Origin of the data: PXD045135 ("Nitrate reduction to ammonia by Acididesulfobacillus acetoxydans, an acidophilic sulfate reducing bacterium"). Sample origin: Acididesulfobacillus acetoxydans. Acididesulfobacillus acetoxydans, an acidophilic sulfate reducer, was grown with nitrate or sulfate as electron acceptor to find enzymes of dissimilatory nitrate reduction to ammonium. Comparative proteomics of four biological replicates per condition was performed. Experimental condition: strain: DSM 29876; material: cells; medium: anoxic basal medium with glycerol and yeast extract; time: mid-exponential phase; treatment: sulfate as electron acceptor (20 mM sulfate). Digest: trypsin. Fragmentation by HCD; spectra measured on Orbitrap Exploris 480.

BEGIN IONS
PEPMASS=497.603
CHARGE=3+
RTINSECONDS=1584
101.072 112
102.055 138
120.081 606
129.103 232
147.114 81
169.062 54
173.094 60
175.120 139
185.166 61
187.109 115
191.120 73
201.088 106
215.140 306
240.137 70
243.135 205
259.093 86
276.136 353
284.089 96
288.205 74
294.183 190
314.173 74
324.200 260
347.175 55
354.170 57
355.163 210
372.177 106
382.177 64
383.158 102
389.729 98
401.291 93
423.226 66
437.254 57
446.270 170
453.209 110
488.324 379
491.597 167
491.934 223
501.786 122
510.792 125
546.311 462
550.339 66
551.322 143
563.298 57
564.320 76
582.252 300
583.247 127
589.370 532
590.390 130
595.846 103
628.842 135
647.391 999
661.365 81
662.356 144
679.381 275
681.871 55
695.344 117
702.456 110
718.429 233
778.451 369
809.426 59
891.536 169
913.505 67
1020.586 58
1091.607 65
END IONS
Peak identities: a1+ = 101.072 | E immonium = 102.055 | F immonium = 120.081 | y1-H2O+ = 129.103 | y1+ = 147.114 | b2-NH3+ = 169.062 | internal-AE-CO = 173.094 | internal-AE = 201.088 | internal-EI-CO = 215.140 | internal-EI = 243.135 | b3-NH3+ = 284.089 | y2+ = 294.183 | internal-AEI = 314.173 | b4-H2O+ = 382.177 | b4-NH3+ = 383.158 | y6++ = 389.729 | y3+ = 423.226 | y7++ = 446.270 | b5-H2O+ = 453.209 | parent-H2O+++ = 491.597 | parent-H2O+++ isotope = 491.934 | y8-H2O++ = 501.786 | y8++ = 510.792 | y9++ = 546.311 | y4+ = 551.322 | b6-H2O+ = 582.252 | y10++ = 595.846 | y5-H2O+ = 661.365 | y5-NH3+ = 662.356 | y5+ = 679.381 | y12++ = 681.871 | b7-H2O+ = 695.344 | y6+ = 778.451 | y7+ = 891.536 | y8+ = 1020.586 | y9+ = 1091.607
Sequence: QGDVAEIVQKEFK (confidence 99%)
Theoretical neutral mass: 1489.7777 Da
Bonds covered: 11 of 12
Source protein: NADH:ubiquinone reductase (H+-translocating) (DEACI_0615, A0A8S0WF70)
Position in protein: 129-141
Residues whose order the peaks leave open: G2-D3
Probably co-isolated: AGFAPLYVR, 2+, precursor 497.28. Ions: y1+ = 175.120 | b3+ = 276.136 | b4+ = 347.175 | y3+ = 437.254 | y4+ = 550.339 | y5+ = 647.391 | y6+ = 718.429